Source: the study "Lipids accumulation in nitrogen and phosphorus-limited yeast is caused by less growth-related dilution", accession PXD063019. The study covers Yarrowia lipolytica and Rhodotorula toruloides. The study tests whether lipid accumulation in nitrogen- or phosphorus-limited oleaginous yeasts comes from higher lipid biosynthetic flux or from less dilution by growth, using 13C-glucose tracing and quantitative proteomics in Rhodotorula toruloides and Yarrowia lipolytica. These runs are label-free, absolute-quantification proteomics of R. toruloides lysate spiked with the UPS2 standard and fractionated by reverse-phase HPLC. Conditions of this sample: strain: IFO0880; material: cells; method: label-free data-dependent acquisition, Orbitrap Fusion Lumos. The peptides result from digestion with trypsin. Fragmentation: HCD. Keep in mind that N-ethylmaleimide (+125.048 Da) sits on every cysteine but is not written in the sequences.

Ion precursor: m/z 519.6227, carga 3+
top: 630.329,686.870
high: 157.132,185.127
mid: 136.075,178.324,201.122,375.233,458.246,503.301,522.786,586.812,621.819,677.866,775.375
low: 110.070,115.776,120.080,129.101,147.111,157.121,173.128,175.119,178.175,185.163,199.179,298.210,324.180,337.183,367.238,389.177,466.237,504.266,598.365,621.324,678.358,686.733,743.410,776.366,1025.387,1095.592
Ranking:
* ALISQLRPGMDLSR	0.99
Molecular formula: C66H117N21O20S
Calculated monoisotopic mass: 1555.8504 Da
Matched intensity: 85%
Bond coverage: 9 of 13
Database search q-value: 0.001
Observed mass: 1555.846 Da
Cleavage: one end was not made by the enzyme
Residues whose order the peaks leave open: P8-D11, L12-S13
Labelled peaks:
m/z 175.119: y1 +R
m/z 375.233: y3 +LS
m/z 775.375: y7
m/z 466.237: y8++ +R
m/z 522.786: y9++ +L
m/z 586.812: y10++ +Q
m/z 630.329: y11++ +S
m/z 686.870: y12++ +I
m/z 458.246: y12+++
m/z 743.410: y13++ +L
m/z 185.127: b2 +AL
m/z 298.210: b3 +I
m/z 621.324: y11-H2O++
m/z 621.819: y11-NH3++
m/z 677.866: y12-H2O++
m/z 678.358: y12-NH3++
m/z 367.238: b4-H2O
m/z 157.132: a2
m/z 173.128: int. IS-CO
m/z 201.122: int. IS